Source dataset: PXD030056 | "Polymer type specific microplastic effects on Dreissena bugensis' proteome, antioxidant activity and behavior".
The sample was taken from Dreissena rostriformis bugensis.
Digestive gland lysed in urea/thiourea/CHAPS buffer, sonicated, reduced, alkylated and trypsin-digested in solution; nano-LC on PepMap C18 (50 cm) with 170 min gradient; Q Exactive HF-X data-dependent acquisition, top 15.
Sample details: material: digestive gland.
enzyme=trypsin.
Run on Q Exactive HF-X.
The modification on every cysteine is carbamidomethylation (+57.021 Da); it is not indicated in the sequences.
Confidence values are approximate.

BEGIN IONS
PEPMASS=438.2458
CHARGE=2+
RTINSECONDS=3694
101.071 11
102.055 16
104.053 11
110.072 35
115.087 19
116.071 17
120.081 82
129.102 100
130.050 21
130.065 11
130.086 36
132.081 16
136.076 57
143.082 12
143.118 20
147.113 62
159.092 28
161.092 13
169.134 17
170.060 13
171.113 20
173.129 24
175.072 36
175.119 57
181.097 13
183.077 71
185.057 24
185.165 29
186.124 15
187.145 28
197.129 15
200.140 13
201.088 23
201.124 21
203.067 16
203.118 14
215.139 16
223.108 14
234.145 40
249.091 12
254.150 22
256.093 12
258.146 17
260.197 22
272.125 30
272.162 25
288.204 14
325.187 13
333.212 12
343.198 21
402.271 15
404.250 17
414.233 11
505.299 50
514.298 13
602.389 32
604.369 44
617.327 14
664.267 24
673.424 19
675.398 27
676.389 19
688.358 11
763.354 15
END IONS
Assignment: [+42.0106]-SAAVTAVSK (confidence 99%)
PTMs: acetylation on the N-terminus; Chemical formula: C37H66N10O14; Calculated mass: 874.4760 Da; Error: +1.2 ppm; Matched intensity: 40%; Backbone bonds with an ion: 8 of 8; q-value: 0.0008; Neutral mass: 874.477 Da; Order taken from the database: none
Assignments:
147.113	y1 +K
234.145	y2 +S
333.212	y3 +V
404.250	y4 +A
505.299	y5 +T
604.369	y6 +V
675.398	y7 +A
130.050	b1 +[+42.0106]-S
201.088	b2 +A
272.125	b3 +A
129.102	y1-H2O
130.086	y1-NH3
183.077	b2-H2O
102.055	a1
254.150	AVT-H2O internal
258.146	AVS internal
272.162	AVT internal
343.198	AAVT internal